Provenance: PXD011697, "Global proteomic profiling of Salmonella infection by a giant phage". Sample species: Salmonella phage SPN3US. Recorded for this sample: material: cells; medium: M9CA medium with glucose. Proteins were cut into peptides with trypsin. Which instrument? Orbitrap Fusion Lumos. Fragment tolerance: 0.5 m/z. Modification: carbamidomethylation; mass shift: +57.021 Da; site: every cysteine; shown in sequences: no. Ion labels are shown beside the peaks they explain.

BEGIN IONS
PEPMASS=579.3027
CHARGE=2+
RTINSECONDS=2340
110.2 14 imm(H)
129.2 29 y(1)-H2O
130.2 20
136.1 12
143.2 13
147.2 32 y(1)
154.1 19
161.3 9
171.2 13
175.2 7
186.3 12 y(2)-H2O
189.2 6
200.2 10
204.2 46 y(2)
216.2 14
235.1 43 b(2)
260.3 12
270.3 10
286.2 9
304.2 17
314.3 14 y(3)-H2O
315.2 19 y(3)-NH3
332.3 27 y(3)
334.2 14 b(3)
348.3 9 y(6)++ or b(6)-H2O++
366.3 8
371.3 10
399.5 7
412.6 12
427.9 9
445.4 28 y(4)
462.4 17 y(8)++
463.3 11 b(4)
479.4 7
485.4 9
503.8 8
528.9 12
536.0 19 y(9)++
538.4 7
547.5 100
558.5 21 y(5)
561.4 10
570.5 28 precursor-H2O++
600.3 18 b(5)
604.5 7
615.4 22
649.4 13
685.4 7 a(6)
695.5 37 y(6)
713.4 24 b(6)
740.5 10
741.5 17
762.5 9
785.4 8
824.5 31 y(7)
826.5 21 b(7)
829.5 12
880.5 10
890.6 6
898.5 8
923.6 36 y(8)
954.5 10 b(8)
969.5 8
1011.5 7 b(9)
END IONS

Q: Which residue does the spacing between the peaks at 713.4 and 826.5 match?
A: The difference is 113.1, which corresponds to leucine or isoleucine (L/I), residue mass 113.1.

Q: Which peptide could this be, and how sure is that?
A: SM(ox)VEHLIQGK - 99%

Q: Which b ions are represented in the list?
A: b2, b3, b4, b5, b6, b7, b8 and b9.